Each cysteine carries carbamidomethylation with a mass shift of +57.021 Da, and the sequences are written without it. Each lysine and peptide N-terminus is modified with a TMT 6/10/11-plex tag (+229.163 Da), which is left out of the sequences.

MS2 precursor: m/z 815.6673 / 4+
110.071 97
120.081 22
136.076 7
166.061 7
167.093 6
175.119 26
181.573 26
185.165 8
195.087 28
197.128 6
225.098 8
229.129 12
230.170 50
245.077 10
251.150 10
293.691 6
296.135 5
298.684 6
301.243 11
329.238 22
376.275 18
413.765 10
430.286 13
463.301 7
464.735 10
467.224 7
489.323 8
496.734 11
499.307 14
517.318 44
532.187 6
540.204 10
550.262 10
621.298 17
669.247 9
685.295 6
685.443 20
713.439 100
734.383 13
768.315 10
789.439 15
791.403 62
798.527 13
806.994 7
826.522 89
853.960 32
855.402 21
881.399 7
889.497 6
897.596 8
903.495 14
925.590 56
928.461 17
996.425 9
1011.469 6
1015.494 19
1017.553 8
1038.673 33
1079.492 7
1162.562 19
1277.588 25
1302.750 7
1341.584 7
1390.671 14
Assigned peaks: 175.119 y1 +R | 467.224 y3 +YE | 685.295 y5 +AM[Oxidation] | 855.402 y7 +GL | 496.734 y8(2+) +H | 1079.492 y9 +S | 1341.584 y11 +DF | 329.238 b1 +V | 430.286 b2 +T | 517.318 b3 +S | 713.439 b5 +PV | 826.522 b6 +L | 925.590 b7 +V | 1038.673 b8 +I | 789.439 b13(2+) | 853.960 b14(2+) +E | 903.495 b15(2+) +V | 1017.553 b17(2+) +ID | 550.262 y4-CH4SO | 621.298 y5-CH4SO | 734.383 y6-CH4SO | 791.403 y7-CH4SO | 928.461 y8-CH4SO | 464.735 y8-CH4SO(2+) | 1015.494 y9-CH4SO | 1162.562 y10-CH4SO | 1277.588 y11-CH4SO | 1390.671 y12-CH4SO | 499.307 b3-H2O | 301.243 a1 | 489.323 a3 | 685.443 a5 | 798.527 a6 | 897.596 a7 | 167.093 int. HG-CO | 195.087 int. HG | 197.128 int. PV | 225.098 int. SH | 245.077 int. ED | 251.150 int. IH | 296.135 int. HGT | 463.301 int. LVIH | 110.071 imm(H) | 120.081 imm(F) | 136.076 imm(Y) | 230.170 tag ion
Proposed peptide: VTSPVLVIHGTEDEVIDFSHGLAM[Oxidation]YER
Conf.: high
Modifications: oxidation on M24; Chemical formula: C142[13C]4H228N35[15N]O46S; Theoretical neutral mass: 3258.6434 Da; Precursor mass error: -1.0 ppm; Backbone bonds with an ion: 18 of 26; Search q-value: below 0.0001; Protein: Alpha/beta hydrolase domain-containing protein 17C (Abhd17c, Q8VCV1); Species: Mus musculus

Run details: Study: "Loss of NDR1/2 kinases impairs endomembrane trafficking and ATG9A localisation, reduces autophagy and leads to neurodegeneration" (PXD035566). The analysed material came from Mus musculus. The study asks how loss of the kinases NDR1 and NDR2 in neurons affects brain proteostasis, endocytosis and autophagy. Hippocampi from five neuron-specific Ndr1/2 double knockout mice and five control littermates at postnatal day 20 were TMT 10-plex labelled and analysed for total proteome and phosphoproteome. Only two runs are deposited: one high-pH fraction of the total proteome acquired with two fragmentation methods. Recorded for this sample: strain: C57BL/6J background; material: hippocampus; time: postnatal day 20; extract: total proteome (phospho-enrichment flow-through), high-pH reversed-phase fraction; tmt mix: 5 control and 5 Ndr1/2 double knockout hippocampi; fraction: high-pH fraction 4. Digestion of the proteins employed trypsin. Instrument used: Orbitrap Eclipse. Fragmentation used: HCD.